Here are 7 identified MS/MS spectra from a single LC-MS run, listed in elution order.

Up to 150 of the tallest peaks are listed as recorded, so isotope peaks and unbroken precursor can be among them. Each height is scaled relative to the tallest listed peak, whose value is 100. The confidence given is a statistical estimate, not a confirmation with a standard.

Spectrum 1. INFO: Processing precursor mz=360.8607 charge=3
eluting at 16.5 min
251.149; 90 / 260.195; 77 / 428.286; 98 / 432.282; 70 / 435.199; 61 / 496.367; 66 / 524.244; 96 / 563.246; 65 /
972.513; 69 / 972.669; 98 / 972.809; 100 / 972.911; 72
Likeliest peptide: HIDSAEPALK
Certainty: 0.90
Share of listed intensity explained: 44%
What each peak is: 251.149 = b2 | 260.195 = y2 | 428.286 = y4 | 435.199 = b4-H2O | 524.244 = b5

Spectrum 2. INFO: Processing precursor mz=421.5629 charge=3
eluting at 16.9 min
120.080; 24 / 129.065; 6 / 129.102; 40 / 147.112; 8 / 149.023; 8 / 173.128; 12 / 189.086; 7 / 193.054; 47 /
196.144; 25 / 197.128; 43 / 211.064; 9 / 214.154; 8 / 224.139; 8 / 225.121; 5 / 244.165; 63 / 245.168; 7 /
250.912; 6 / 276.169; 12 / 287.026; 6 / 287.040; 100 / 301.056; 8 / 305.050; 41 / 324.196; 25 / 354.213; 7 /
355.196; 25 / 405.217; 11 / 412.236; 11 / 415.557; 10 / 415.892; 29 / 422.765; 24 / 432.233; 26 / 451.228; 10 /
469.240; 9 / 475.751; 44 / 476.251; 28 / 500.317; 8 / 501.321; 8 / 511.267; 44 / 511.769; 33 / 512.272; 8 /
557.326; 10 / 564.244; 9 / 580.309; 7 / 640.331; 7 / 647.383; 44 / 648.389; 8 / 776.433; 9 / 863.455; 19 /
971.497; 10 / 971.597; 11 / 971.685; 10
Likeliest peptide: QLASSEFKQPK
Certainty: 0.99
Share of listed intensity explained: 52%
What each peak is: 120.080 = Imm-F | 129.102 = y1-H2O | 147.112 = y1 | 214.154 = a2 | 224.139 = b2-H2O | 225.121 = b2-NH3 | 244.165 = y2 | 245.168 = y2 isotope | 276.169 = internal-FK | 324.196 = y5++ | 354.213 = y3-H2O | 355.196 = y3-NH3 | 415.557 = prec-H2O+++ | 432.233 = y7++ | 469.240 = b5-H2O | 475.751 = y8++ | 476.251 = y8++ isotope | 500.317 = y4 | 511.267 = y9++ | 511.769 = y9++ isotope | 512.272 = y9++ 2nd isotope | 647.383 = y5 | 648.389 = y5 isotope | 776.433 = y6 | 863.455 = y7

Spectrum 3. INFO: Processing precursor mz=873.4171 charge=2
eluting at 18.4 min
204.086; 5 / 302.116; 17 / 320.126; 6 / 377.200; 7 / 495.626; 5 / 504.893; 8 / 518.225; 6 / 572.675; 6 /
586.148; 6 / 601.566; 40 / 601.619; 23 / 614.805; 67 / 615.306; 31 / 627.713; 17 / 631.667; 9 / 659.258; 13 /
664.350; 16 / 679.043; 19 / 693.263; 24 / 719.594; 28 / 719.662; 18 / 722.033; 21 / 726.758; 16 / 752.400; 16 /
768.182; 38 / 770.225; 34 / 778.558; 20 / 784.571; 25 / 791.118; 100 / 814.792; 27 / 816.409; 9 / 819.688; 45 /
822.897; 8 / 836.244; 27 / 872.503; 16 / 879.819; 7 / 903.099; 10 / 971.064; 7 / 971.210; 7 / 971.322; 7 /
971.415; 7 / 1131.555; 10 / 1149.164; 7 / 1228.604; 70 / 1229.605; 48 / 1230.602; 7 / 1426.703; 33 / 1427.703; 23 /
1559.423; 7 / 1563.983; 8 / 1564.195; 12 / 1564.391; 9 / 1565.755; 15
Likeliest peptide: ATM(+15.99)PTPPSENVEVTEK
Certainty: 0.90
Share of listed intensity explained: 31%
What each peak is: 302.116 = b3-H2O | 320.126 = b3 | 377.200 = y3 | 518.225 = b5 | 614.805 = y11++ | 615.306 = y11++ isotope | 1131.555 = y10 | 1228.604 = y11 | 1229.605 = y11 isotope | 1230.602 = y11 2nd isotope | 1426.703 = y13 | 1427.703 = y13 isotope

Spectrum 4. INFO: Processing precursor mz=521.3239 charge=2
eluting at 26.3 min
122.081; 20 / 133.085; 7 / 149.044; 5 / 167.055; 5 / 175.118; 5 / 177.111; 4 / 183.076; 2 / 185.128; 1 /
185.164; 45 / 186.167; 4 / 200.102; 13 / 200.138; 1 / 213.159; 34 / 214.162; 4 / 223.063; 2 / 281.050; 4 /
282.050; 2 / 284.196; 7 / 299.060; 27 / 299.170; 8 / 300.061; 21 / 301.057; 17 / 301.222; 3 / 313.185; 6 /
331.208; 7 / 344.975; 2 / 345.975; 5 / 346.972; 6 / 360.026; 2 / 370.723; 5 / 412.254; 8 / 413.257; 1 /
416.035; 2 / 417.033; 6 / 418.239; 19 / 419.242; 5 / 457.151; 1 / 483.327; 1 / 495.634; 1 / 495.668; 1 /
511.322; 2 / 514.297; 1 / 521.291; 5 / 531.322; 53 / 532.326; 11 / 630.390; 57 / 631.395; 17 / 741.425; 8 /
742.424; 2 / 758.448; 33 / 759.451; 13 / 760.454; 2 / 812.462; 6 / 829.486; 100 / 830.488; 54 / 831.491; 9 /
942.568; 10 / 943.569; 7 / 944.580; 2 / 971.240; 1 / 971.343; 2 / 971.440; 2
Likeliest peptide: VLAQVLSGVR
Certainty: 0.99
Share of listed intensity explained: 78%
What each peak is: 175.118 = y1 | 185.128 = internal-LA | 185.164 = a2 | 186.167 = a2 isotope | 200.102 = internal-AQ | 213.159 = b2 | 214.162 = b2 isotope | 284.196 = b3 | 299.170 = internal-AQV | 313.185 = internal-LAQ | 331.208 = y3 | 370.723 = y7-H2O++ | 412.254 = b4 | 413.257 = b4 isotope | 418.239 = y4 | 419.242 = y4 isotope | 483.327 = a5 | 511.322 = b5 | 514.297 = y5-NH3 | 531.322 = y5 | 532.326 = y5 isotope | 630.390 = y6 | 631.395 = y6 isotope | 741.425 = y7-NH3 | 742.424 = y7-NH3 isotope | 758.448 = y7 | 759.451 = y7 isotope | 760.454 = y7 2nd isotope | 812.462 = y8-NH3 | 829.486 = y8 | 830.488 = y8 isotope | 831.491 = y8 2nd isotope | 942.568 = y9 | 943.569 = y9 isotope | 944.580 = y9 2nd isotope

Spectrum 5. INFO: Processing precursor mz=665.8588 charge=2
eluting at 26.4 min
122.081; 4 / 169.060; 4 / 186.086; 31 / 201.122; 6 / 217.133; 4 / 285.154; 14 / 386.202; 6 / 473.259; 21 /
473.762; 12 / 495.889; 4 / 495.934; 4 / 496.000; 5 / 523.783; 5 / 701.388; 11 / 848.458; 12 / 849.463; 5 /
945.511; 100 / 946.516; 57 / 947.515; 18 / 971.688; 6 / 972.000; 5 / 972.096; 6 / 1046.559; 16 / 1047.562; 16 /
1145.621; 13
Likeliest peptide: GQVTPFGQVIER
Certainty: 0.90
Share of listed intensity explained: 90%
What each peak is: 169.060 = b2-NH3 | 186.086 = b2 | 201.122 = internal-VT | 285.154 = b3 | 386.202 = b4 | 473.259 = y8++ | 473.762 = y8++ isotope | 523.783 = y9++ | 701.388 = y6 | 848.458 = y7 | 849.463 = y7 isotope | 945.511 = y8 | 946.516 = y8 isotope | 947.515 = y8 2nd isotope | 1046.559 = y9 | 1047.562 = y9 isotope | 1145.621 = y10

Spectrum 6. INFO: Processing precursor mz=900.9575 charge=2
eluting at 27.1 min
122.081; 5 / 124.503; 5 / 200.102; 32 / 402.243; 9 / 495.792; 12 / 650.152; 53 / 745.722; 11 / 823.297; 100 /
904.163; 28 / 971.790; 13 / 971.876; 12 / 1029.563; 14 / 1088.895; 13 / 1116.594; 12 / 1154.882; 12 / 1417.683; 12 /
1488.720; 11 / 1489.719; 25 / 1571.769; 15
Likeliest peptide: AQIADDASNSELLAAVGR
Certainty: 0.90
Share of listed intensity explained: 23%
What each peak is: 200.102 = b2 | 402.243 = y4 | 1029.563 = y10 | 1116.594 = y11 | 1417.683 = y14 | 1488.720 = y15

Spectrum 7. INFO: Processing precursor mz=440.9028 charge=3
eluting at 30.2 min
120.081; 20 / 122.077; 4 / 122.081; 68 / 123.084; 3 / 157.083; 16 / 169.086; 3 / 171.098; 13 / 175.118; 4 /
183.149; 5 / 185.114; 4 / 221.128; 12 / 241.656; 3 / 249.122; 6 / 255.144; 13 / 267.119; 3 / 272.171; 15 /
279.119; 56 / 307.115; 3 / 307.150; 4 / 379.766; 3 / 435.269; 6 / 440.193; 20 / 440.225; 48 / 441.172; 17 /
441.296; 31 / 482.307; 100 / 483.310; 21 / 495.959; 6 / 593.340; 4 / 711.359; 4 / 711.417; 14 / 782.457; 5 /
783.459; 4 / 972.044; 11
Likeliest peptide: TFISNFEPIPR
Certainty: 0.90
Share of listed intensity explained: 36%
What each peak is: 120.081 = Imm-F | 175.118 = y1 | 221.128 = a2 | 241.656 = y4++ | 249.122 = b2 | 255.144 = y2-NH3 | 272.171 = y2 | 482.307 = y4 | 483.310 = y4 isotope | 593.340 = y5-H2O

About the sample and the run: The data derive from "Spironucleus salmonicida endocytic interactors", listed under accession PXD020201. The sample was obtained from Spironucleus salmonicida. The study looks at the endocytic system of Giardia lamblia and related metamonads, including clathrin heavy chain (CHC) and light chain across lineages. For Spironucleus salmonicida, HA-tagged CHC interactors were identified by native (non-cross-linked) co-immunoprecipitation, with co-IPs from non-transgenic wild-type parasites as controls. Native anti-HA co-immunoprecipitation from wild-type and HA-CHC transgenic S. salmonicida trophozoites without cross-linking; SDS-PAGE, Instant blue staining, in-gel trypsin digestion; label-free LC-MS/MS on Orbitrap Fusion Lumos; Scaffold spectral-count filtering. The proteins underwent trypsin digestion. Acquired on Orbitrap Fusion Lumos.